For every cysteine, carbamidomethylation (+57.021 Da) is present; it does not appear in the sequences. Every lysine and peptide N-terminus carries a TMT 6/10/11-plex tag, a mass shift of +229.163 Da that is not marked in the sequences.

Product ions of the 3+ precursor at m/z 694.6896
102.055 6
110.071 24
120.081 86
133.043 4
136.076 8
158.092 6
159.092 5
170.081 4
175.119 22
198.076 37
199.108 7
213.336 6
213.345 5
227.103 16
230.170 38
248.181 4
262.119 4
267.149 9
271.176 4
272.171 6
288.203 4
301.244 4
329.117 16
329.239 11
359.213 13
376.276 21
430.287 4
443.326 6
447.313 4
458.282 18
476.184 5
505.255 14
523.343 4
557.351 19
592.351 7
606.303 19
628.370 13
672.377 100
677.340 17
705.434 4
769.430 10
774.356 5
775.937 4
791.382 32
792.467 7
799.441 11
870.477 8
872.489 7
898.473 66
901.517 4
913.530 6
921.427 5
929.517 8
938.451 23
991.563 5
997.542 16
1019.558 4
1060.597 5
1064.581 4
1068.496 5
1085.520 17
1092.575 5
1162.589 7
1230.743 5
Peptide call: EVVDPEVFFNATGCLR - confident
Mods: only the fixed ones
Molecular formula: C90[13C]4H145N22[15N]O28S
Error: +0.7 ppm
Intensity explained: 67%
Cleavages seen: 14 of 15
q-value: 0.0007
Precursor neutral mass: 2081.047 Da
Residues whose order the peaks leave open: G13-C14
Fragment ions:
102.055 6 immonium E
110.071 24 none
120.081 86 immonium F
133.043 4 immonium C(cam)
136.076 8 none
158.092 6 y1-NH3
159.092 5 none
170.081 4 none
175.119 22 y1
198.076 37 none
199.108 7 PE-CO internal
213.336 6 none
213.345 5 none
227.103 16 PE internal
230.170 38 cleaved tag
248.181 4 none
262.119 4 FN internal
267.149 9 none
271.176 4 y2-NH3
272.171 6 none
288.203 4 y2
301.244 4 none
329.117 16 none
329.239 11 none
359.213 13 b1
376.276 21 none
430.287 4 a2
443.326 6 none
447.313 4 none
458.282 18 b2
476.184 5 none
505.255 14 y4
523.343 4 none
557.351 19 b3
592.351 7 none
606.303 19 y5
628.370 13 none
672.377 100 b4
677.340 17 y6
705.434 4 none
769.430 10 b5
774.356 5 y7-NH3
775.937 4 none
791.382 32 y7
792.467 7 none
799.441 11 none
870.477 8 a6
872.489 7 none
898.473 66 b6
901.517 4 none
913.530 6 none
921.427 5 y8-NH3
929.517 8 none
938.451 23 y8
991.563 5 none
997.542 16 b7
1019.558 4 none
1060.597 5 none
1064.581 4 none
1068.496 5 y9-NH3
1085.520 17 y9
1092.575 5 none
1162.589 7 none
1230.743 5 none

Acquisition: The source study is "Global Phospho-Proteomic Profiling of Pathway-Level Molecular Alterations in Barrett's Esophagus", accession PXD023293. Species: Homo sapiens. Enzymatic digestion was performed using trypsin. Mass spectrometer: Q Exactive HF-X. Processing: isotope clusters collapsed and converted to charge 1; other peaks left as measured.